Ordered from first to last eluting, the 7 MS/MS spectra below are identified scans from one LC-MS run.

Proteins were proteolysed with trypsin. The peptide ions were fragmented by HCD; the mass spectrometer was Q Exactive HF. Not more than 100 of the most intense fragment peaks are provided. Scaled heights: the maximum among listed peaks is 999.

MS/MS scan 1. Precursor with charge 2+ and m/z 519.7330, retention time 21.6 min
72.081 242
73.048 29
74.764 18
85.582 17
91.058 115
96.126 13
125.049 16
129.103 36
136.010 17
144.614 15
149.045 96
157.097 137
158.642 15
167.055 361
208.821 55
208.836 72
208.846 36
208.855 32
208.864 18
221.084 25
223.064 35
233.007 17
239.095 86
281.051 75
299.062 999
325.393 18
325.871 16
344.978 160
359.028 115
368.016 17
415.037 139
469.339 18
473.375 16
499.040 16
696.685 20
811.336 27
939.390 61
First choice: VGAGSEMEMK
Estimated probability: 90%
Close rivals: -
Annotated peaks: y7+ (811.336), y9+ (939.390), b2+ (157.097), a2+ (129.103), V immonium (72.081)

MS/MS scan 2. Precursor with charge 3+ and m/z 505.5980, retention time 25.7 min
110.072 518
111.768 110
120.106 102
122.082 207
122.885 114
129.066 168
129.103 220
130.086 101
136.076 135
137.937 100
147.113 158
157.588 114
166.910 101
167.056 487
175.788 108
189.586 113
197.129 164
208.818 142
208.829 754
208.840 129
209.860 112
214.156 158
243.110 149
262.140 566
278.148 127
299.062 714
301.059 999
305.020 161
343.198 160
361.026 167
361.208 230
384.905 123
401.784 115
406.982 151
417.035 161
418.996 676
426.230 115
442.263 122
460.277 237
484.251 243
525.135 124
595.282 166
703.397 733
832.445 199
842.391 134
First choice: QIAGNAGAEGSVVVDK
Estimated probability: 90%
Close rivals: -
Annotated peaks: y1+ (147.113), y2+ (262.140), y3+ (361.208), y4+ (460.277), y7+ (703.397), y8+ (832.445), b5+ (484.251), y1-H2O+ (129.103), y1-NH3+ (130.086), y3-H2O+ (343.198), y4-H2O+ (442.263), b7-NH3+ (595.282), a2+ (214.156), AGN internal (243.110)

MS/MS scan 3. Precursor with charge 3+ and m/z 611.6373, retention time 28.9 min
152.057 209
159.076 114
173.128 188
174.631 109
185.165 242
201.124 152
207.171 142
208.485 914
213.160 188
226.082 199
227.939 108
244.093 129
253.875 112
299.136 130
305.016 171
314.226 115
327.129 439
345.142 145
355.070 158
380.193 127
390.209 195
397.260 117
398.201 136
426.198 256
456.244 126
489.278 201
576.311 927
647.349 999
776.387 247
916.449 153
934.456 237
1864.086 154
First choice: ENTVIVDGAGTEASVNTR
Estimated probability: 90%
Close rivals: -
Annotated peaks: y3+ (390.209), y4+ (489.278), y5+ (576.311), y6+ (647.349), y7+ (776.387), y9+ (934.456), b2+ (244.093), b3+ (345.142), y9-H2O+ (916.449), b2-H2O+ (226.082), b3-H2O+ (327.129), b4-H2O+ (426.198), GT internal (159.076), TV-CO internal (173.128), VI-CO internal (185.165), TV internal (201.124), VI internal (213.160)

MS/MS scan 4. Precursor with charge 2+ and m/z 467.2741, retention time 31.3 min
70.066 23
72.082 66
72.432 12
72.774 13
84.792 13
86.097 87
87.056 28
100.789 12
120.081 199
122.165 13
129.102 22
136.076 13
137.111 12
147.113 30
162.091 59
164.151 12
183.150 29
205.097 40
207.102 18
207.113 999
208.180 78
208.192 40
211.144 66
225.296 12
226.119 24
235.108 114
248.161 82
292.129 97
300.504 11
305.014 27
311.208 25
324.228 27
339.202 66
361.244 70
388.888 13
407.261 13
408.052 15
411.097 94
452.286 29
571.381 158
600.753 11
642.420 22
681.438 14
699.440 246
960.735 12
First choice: SFGAPIITK
Estimated probability: 99%
Close rivals: -
Annotated peaks: y1+ (147.113), y2+ (248.161), y3+ (361.244), y5+ (571.381), y6+ (642.420), y7+ (699.440), b2+ (235.108), b3+ (292.129), y1-H2O+ (129.102), a2+ (207.113), PI-CO internal (183.150), FG internal (205.097), PI internal (211.144), GAP internal (226.119), PII internal (324.228), GAPI internal (339.202), P immonium (70.066), L/I immonium (86.097), F immonium (120.081)

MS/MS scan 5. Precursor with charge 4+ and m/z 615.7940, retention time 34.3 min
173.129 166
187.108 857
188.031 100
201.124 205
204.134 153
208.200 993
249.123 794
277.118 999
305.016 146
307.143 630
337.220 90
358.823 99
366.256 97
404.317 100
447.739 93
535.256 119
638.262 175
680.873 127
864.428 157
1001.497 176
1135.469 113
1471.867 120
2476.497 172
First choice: SVFELTQQHHHDHLICLDCGK
Estimated probability: 90%
Close rivals: -
Annotated peaks: y2+ (204.134), y3+ (307.143), y5+ (535.256), y6+ (638.262), y8+ (864.428), y9+ (1001.497), b2+ (187.108)

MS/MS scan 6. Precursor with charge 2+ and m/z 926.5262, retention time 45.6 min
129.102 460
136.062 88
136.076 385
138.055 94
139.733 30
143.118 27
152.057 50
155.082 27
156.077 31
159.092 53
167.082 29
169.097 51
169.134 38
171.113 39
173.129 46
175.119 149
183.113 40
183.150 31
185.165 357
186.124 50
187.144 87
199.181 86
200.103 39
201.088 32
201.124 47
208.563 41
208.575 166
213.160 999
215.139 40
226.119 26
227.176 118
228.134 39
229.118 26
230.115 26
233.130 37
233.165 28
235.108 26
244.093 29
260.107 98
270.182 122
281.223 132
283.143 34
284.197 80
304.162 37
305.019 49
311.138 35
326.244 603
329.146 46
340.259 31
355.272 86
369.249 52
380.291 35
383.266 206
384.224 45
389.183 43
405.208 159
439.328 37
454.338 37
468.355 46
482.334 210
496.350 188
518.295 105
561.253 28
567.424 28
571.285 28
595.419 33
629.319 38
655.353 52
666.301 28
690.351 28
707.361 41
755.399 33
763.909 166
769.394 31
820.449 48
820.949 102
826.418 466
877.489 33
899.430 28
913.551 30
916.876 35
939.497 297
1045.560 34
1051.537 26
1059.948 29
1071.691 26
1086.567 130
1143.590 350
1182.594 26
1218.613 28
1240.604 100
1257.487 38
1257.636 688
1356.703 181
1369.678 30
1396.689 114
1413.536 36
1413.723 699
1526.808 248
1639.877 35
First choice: VLILGVNGFIGNHLTER
Estimated probability: 99%
Close rivals: -
Annotated peaks: y1+ (175.119), y2+ (304.162), y3+ (405.208), y4+ (518.295), y5+ (655.353), y6+ (769.394), y7+ (826.418), y8+ (939.497), y9+ (1086.567), y10+ (1143.590), y11+ (1257.636), y11++ (629.319), y12+ (1356.703), y13+ (1413.723), y13++ (707.361), y14+ (1526.808), y14++ (763.909), y15++ (820.449), b2+ (213.160), b3+ (326.244), b4+ (439.328), b5+ (496.350), b6+ (595.419), b9+ (913.551), y11-NH3+ (1240.604), y13-NH3+ (1396.689), y14-NH3++ (755.399), a2+ (185.165), a5+ (468.355), a6+ (567.424), LG-CO internal (143.118), LG internal (171.113), LT-CO internal (187.144), LI-CO internal (199.181), LT internal (215.139), LI internal (227.176), LGV internal (270.182), ILG internal (284.197), LIL internal (340.259), ILGV internal (383.266), LGVN internal (384.224)

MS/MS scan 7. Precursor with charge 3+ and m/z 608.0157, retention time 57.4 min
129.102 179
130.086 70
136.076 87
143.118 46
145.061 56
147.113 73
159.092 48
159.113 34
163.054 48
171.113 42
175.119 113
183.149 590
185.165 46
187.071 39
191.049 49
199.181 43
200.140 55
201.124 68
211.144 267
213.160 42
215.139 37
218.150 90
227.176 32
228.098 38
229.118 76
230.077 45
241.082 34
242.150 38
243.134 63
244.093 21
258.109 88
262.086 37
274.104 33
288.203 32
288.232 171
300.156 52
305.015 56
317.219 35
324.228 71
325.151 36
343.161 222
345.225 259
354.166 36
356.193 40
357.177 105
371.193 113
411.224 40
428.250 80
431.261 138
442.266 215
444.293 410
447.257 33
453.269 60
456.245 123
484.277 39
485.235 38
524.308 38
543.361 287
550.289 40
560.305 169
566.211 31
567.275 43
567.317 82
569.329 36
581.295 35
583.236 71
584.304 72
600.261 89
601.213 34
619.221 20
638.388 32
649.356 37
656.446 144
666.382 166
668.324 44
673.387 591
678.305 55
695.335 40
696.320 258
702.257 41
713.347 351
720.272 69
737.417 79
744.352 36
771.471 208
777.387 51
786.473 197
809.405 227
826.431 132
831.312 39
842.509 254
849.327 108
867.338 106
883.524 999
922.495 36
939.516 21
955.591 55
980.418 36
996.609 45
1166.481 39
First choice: IDNLQELLPILENVAK
Estimated probability: 99%
Close rivals: -
Annotated peaks: y1+ (147.113), y2+ (218.150), y3+ (317.219), y3++ (159.113), y4+ (431.261), y5+ (560.305), y6+ (673.387), y7+ (786.473), y8+ (883.524), y8++ (442.266), y9+ (996.609), b2+ (229.118), b3+ (343.161), b4+ (456.245), b5+ (584.304), b6+ (713.347), b7+ (826.431), b8+ (939.516), y1-H2O+ (129.102), y1-NH3+ (130.086), y2-H2O+ (200.140), b3-H2O+ (325.151), b5-NH3+ (567.275), b6-H2O+ (695.335), b6-NH3+ (696.320), b7-NH3+ (809.405), b8-NH3+ (922.495), a2+ (201.124), a4+ (428.250), VA-CO internal (143.118), VA internal (171.113), LP-CO internal (183.149), LL-CO internal (199.181), LP internal (211.144), EL-CO internal (215.139), LL internal (227.176), DN internal (230.077), LQ internal (242.150), EL internal (243.134), EN internal (244.093), QE internal (258.109), LLP internal (324.228), NLQ internal (356.193), LEN internal (357.177), LQE internal (371.193), ELLP internal (453.269), LQEL internal (484.277), NLQE internal (485.235), PILEN internal (567.317), PILENV internal (666.382)